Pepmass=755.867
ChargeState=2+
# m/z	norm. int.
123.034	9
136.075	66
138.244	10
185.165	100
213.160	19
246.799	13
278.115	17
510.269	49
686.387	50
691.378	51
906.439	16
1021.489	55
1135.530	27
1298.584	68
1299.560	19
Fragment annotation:
- y8, 906.439
- y10, 1135.530
- y11, 1298.584
- b2, 213.160
- a2, 185.165
- int. YN, 278.115
- Imm-Y, 136.075
Proposed peptide: LVYNDSIEEEATK
How sure: strong
Mods: none; Calculated mass: 1509.7199 Da; Intensity explained: 55%; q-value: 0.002; Species: Trichoplusia ni; Measured neutral mass: 1509.719 Da; Stretches of unproven order: L1-V2, N4-D5, S6-K13

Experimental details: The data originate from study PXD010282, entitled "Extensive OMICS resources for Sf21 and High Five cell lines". Organisms in this study: Spodoptera frugiperda and Trichoplusia ni. Sample conditions: strain: High Five; material: cells; extract: tryptic peptides, high pH reversed-phase prefractionated; method: MaxQuant Andromeda peak list, HCD FTMS. The digest was prepared with trypsin. Charge deconvolution was applied to those fragments whose charge was readable.